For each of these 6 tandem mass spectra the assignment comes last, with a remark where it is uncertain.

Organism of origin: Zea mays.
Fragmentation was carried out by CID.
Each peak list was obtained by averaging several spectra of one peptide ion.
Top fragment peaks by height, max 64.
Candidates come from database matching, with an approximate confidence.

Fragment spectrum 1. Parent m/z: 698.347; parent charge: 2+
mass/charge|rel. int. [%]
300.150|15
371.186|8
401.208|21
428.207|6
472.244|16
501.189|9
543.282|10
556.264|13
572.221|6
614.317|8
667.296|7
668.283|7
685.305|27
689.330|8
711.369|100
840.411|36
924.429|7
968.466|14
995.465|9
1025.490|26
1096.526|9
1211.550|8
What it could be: {"LADAGQEPAAAPER": "almost certain"}
Peak annotations: 401.21 -> y(3), 472.24 -> y(4), 543.28 -> y(5), 614.32 -> y(6), 711.37 -> y(7), 840.41 -> y(8), 968.47 -> y(9), 1025.49 -> y(10), 1096.53 -> y(11), 1211.55 -> y(12), 300.15 -> b(3), 371.19 -> b(4), 428.21 -> b(5), 556.26 -> b(6), 685.31 -> b(7), 924.43 -> b(10), 995.47 -> b(11), 667.30 -> b(7)-H2O, 668.28 -> b(7)-NH3, 689.33 -> precursor-H2O++

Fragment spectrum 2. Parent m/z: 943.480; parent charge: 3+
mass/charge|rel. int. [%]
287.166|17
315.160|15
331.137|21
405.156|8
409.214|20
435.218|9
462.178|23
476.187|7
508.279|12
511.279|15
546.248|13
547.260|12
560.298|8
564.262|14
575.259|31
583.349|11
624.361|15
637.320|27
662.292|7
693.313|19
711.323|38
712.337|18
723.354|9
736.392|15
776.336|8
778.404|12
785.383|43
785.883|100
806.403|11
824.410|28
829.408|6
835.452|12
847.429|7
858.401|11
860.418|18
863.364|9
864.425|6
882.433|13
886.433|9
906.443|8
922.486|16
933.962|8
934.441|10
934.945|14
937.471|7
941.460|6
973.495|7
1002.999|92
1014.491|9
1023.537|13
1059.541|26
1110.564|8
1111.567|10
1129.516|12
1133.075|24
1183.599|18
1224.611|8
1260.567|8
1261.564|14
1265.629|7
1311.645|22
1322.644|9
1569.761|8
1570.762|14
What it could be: {"IADYTFIPVDHGEGLQVLHYEVGQK": "highly likely"}
Peak annotations: 560.30 -> y(5), 723.35 -> y(6), 860.42 -> y(7), 973.50 -> y(8), 847.43 -> y(15)++, 1003.00 -> y(18)++, 1059.54 -> y(19)++, 1133.08 -> y(20)++, 1183.60 -> y(21)++, 1322.64 -> y(23)++, 564.26 -> b(5), 711.32 -> b(6), 824.41 -> b(7), 315.16 -> y(3)-NH3, 546.25 -> b(5)-H2O, 693.31 -> b(6)-H2O, 806.40 -> b(7)-H2O, 937.47 -> precursor-H2O+++, 712.34 -> b(6) M+1

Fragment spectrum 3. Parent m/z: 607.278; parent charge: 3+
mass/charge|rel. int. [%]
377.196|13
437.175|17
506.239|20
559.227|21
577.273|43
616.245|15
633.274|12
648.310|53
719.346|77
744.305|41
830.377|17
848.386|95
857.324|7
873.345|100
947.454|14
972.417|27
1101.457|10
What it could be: {"KDN[+0.9840]AEGQEVEAAAEETK": "almost certain"}
Peak annotations: 377.20 -> y(3), 506.24 -> y(4), 577.27 -> y(5), 648.31 -> y(6), 719.35 -> y(7), 848.39 -> y(8), 947.45 -> y(9), 559.23 -> b(5), 616.25 -> b(6), 744.31 -> b(7), 873.35 -> b(8), 437.18 -> b(8)++, 972.42 -> b(9), 1101.46 -> b(10), 830.38 -> y(8)-H2O

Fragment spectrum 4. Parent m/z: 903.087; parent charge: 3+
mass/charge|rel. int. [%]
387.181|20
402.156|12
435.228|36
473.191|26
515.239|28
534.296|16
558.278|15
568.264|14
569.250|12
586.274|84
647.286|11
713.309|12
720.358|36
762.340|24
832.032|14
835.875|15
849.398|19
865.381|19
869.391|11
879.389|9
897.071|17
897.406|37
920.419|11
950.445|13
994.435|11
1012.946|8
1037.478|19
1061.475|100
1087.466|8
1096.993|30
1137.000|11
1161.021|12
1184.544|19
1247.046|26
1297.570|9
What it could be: {"ITGDQAPGETWHMVFSTEGEVPYR": "almost certain"}
Peak annotations: 435.23 -> y(3), 534.30 -> y(4), 720.36 -> y(6), 849.40 -> y(7), 950.45 -> y(8), 1037.48 -> y(9), 1184.54 -> y(10), 1012.95 -> y(17)++, 1061.48 -> y(18)++, 1096.99 -> y(19)++, 1161.02 -> y(20)++, 1247.05 -> y(22)++, 1297.57 -> y(23)++, 865.38 -> y(23)+++, 387.18 -> b(4), 515.24 -> b(5), 586.27 -> b(6), 869.39 -> b(9), 647.29 -> b(12)++, 762.34 -> b(14)++, 835.88 -> b(15)++, 879.39 -> b(16)++, 994.44 -> b(18)++, 1087.47 -> b(20)++, 1137.00 -> b(21)++, 568.26 -> b(6)-H2O, 569.25 -> b(6)-NH3, 558.28 -> a(6), 897.07 -> precursor-H2O+++, 897.41 -> precursor-NH3+++, 402.16 -> internal TGDQ

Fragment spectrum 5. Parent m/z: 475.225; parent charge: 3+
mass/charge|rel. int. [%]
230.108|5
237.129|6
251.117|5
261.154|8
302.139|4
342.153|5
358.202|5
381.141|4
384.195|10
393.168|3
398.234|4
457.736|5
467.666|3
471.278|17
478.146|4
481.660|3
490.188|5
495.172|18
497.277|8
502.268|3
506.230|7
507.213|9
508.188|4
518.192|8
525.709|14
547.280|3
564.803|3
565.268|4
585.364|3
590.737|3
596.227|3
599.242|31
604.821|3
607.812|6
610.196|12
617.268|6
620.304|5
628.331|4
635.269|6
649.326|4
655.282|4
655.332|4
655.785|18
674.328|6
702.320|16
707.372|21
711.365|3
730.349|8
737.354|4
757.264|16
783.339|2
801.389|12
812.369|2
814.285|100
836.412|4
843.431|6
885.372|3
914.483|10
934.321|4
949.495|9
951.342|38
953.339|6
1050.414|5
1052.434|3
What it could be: {"IIFVHGFDC[+57.0215]C[+57.0215]R": "almost certain"}
Peak annotations: 495.17 -> y(3), 610.20 -> y(4), 757.26 -> y(5), 814.29 -> y(6), 951.34 -> y(7), 1050.41 -> y(8), 525.71 -> y(8)++, 599.24 -> y(9)++, 655.79 -> y(10)++, 478.15 -> y(3)-NH3, 934.32 -> y(7)-NH3, 467.67 -> y(7)-NH3++, 237.13 -> internal VH, 261.15 -> internal IF, 342.15 -> internal HGF, 384.20 -> internal FVH, 497.28 -> internal IFVH

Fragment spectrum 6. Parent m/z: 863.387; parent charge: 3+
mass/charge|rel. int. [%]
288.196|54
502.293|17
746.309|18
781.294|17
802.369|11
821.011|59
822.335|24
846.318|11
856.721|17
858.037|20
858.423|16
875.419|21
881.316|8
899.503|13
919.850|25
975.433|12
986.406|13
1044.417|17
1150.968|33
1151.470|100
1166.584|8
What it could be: {"KNEHMTEDMFC[+57.0215]HEFHLVDLR": "about even"}
Peak annotations: 288.20 -> y(2), 502.29 -> y(4), 899.50 -> y(7), 802.37 -> y(12)++, 1150.97 -> b(18)++